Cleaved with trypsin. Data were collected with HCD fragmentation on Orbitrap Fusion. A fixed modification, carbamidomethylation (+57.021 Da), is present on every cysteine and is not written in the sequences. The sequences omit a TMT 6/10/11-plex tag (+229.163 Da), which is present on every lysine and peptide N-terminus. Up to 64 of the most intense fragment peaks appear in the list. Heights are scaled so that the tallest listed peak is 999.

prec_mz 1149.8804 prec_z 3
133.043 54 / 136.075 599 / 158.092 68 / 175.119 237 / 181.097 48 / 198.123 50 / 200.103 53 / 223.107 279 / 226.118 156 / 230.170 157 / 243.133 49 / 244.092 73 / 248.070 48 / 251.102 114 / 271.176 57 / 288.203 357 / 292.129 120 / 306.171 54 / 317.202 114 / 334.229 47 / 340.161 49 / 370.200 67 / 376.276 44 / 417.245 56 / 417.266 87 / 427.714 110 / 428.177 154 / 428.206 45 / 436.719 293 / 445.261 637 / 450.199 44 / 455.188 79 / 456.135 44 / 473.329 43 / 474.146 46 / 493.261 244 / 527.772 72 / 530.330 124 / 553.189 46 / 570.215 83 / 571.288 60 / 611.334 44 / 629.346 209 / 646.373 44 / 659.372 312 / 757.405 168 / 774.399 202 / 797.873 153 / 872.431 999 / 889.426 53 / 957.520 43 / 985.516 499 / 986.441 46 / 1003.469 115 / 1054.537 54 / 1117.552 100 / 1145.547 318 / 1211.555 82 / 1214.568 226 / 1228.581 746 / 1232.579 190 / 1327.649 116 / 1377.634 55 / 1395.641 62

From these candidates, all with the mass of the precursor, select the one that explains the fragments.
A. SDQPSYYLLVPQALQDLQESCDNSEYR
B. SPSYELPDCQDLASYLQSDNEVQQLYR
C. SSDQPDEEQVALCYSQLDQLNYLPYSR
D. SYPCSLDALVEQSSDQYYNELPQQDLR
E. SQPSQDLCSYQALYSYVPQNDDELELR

The answer is SQPSQDLCSYQALYSYVPQNDDELELR, option E. b and y ion matches: 2 for A, 2 for B, 2 for C, 3 for D and 19 for E.

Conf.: firm, 99%
Annotated peaks: immonium C(cam) = 133.043, immonium Y = 136.075, y1-NH3 = 158.092, y1 = 175.119, int. QP-CO = 198.123, int. QA = 200.103, int. SY-CO = 223.107, int. QP = 226.118, tag ion = 230.170, int. EL = 243.133, int. QD = 244.092, int. CS = 248.070, int. SY = 251.102, y2-NH3 = 271.176, y2 = 288.203, int. YQ = 292.129, b1 = 317.202, int. PQN = 340.161, y3 = 417.245, a2 = 417.266, int. PSQD = 428.177, b2 = 445.261, int. SYQA = 450.199, int. PQND = 455.188, int. NDDE = 474.146, y4 = 530.330, int. PQNDD = 570.215, b4-H2O = 611.334, b4 = 629.346, y5 = 659.372, b5 = 757.405, y6 = 774.399, b6 = 872.431, y7 = 889.426, a7 = 957.520, b7 = 985.516, y8-NH3 = 986.441, y8 = 1003.469, a8 = 1117.552, b8 = 1145.547, y10-NH3 = 1211.555, b9-H2O = 1214.568, y10 = 1228.581, b9 = 1232.579, y11 = 1327.649, b10-H2O = 1377.634, b10 = 1395.641